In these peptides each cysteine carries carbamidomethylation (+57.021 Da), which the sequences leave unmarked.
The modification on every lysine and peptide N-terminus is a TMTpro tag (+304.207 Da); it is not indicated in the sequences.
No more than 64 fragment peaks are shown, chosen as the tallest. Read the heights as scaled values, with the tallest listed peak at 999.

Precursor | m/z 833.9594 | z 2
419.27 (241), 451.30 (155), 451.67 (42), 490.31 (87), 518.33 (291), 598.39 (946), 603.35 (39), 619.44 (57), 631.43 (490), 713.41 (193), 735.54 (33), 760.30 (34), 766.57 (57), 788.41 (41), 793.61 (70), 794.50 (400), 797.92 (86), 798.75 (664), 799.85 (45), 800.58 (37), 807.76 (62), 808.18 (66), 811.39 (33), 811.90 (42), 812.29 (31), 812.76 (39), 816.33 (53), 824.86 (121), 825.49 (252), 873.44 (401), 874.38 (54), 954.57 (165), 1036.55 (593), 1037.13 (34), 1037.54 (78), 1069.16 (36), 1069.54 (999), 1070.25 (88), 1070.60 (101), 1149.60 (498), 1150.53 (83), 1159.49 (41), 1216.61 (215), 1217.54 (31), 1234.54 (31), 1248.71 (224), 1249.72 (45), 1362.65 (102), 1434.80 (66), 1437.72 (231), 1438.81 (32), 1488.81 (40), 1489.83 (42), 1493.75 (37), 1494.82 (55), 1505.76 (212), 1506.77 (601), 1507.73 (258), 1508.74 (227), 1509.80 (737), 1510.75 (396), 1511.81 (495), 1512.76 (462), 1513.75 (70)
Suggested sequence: NVLYCDFK - 0.99
Molecular formula: C64[13C]14H121N13[15N]4O20S
Explained intensity: 51%
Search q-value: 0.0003
From protein: Serine/threonine-protein kinase PknG (KY5_2808, A0A291Q8I0)
Species: Streptomyces formicae
Precursor neutral mass: 1665.904 Da
Matched peaks: b1+ (419.27), y1+ (451.30), a2+ (490.31), b2+ (518.33), y2+ (598.39), a3+ (603.35), b3+ (631.43), y3+ (713.41), a4+ (766.57), b4+ (794.50), precursor-H2O++ (824.86), y4+ (873.44), y4+ isotope (874.38), b5+ (954.57), y5+ (1036.55), b6+ (1069.54), y6+ (1149.60), y6+ isotope (1150.53), b7+ (1216.61), b7+ isotope (1217.54), y7+ (1248.71), y7+ isotope (1249.72)

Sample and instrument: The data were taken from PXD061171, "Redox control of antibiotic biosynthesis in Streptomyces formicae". Organism: Streptomyces formicae. Sample details: material: whole-cell biomass; medium: SFM agar; time: 5 days growth. Protein cleavage by trypsin. The measurements used Orbitrap Eclipse as the mass spectrometer and CID for fragmentation. Fragment m/z values are accurate only to about 0.5.